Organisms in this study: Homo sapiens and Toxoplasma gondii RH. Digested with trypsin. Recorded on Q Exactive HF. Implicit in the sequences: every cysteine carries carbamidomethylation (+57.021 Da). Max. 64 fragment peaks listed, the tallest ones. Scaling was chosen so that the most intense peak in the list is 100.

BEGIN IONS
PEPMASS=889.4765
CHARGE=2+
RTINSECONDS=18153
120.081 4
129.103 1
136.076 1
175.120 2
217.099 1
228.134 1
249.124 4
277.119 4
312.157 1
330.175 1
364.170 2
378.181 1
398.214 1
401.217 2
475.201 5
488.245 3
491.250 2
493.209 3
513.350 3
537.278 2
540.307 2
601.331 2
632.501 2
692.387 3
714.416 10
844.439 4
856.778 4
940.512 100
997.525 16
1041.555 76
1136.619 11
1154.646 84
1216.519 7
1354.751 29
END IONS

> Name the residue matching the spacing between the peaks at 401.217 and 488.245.
The match is serine (S): gap 87.028, residue mass 87.032.

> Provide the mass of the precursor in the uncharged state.
1776.938 Da, from (m/z − 1.00728) × 2.

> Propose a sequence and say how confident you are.
- EFFSLLTPELLSPER - near certain

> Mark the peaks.
175.120 (y1), 401.217 (y3), 488.245 (y4), 601.331 (y5), 714.416 (y6), 940.512 (y8), 1041.555 (y9), 1154.646 (y10), 1354.751 (y12), 277.119 (b2), 1136.619 (y10-H2O), 493.209 (b4-H2O), 249.124 (a2), 540.307 (internal PELLS), 120.081 (Imm-F)

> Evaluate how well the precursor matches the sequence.
Since the calculated m/z is 889.4722, the error works out to +4.9 ppm.

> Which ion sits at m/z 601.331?
It is y5 at m/z 601.331: the last 5 residues (LSPER), charge 1+.

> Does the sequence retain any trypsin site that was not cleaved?
Missed sites: 0.

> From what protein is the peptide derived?
Transmembrane protein (TGVEG_222440, V4Z7V3, Toxoplasma gondii), residues 1641 to 1655 (other genes whose proteins hold it: 1).